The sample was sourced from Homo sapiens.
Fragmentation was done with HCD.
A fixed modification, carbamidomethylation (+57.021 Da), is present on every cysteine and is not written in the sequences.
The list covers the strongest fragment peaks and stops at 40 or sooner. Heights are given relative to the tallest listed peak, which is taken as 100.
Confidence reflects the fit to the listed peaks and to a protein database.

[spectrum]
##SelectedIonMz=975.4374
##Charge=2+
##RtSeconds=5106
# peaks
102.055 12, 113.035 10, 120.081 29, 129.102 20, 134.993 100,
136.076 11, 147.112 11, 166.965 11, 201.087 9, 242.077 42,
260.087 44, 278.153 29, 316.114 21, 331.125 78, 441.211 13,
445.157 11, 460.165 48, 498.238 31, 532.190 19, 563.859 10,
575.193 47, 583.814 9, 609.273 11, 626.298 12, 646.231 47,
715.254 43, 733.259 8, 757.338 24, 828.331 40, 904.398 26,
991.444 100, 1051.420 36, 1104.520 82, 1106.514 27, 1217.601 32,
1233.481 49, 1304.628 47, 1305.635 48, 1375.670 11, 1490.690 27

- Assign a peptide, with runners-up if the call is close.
  * [+43.0058]-SEAEDASLLSFMQGYMK: secure

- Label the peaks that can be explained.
    991.444 y8+
  1104.520 y9+
  331.125 b3+
  1305.635 y11+ isotope
  460.165 b4+
  646.231 b6+
  575.193 b5+
  1304.628 y11+
  260.087 b2+
  715.254 b7-H2O+
  242.077 b2-H2O+
  828.331 b8-H2O+
  1217.601 y10+
  498.238 y4+
  120.081 imm F
  278.153 y2+
  1490.690 y13+
  904.398 y7+
  757.338 y6+
  316.114 internal AED
  129.102 y1-H2O+
  441.211 y3+
  102.055 imm E
  626.298 y5+
  136.076 imm Y
  147.112 y1+
  445.157 internal EAED
  609.273 y5-NH3+
  1375.670 y12+
  201.087 internal EA
  733.259 b7+

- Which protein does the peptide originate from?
  Apolipoprotein C-III (APOC3, P02656), residues 21 to 37.

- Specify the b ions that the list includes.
  b2, b3, b4, b5, b6 and b7.

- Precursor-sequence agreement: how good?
  The error is +2.9 ppm, given a calculated m/z of 975.4346.